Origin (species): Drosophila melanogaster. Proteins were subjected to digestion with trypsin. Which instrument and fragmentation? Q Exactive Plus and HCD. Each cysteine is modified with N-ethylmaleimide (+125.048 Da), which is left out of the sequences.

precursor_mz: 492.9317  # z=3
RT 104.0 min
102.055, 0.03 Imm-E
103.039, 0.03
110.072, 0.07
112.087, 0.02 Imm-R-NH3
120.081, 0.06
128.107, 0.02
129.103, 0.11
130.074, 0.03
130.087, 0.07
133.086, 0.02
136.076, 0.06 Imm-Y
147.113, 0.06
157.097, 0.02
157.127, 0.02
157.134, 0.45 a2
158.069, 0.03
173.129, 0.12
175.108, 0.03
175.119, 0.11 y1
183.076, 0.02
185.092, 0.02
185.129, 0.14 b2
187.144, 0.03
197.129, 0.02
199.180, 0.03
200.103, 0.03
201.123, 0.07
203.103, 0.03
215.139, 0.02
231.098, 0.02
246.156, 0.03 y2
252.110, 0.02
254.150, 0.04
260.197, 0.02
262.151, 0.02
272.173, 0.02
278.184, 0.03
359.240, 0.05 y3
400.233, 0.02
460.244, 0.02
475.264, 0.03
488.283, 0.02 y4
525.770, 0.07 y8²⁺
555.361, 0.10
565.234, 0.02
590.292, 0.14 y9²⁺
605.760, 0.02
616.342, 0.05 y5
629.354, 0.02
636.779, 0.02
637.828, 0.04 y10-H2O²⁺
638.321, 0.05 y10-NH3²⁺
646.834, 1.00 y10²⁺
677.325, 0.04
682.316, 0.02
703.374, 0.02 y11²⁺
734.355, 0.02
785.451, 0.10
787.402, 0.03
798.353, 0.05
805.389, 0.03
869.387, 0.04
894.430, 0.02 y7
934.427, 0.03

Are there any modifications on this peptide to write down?
No modifications to list.

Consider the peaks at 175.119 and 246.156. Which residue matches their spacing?
Difference 71.037, in line with alanine (A) (residue mass 71.037).

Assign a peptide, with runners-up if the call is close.
AILERYDQELAR
Probability correct: 0.99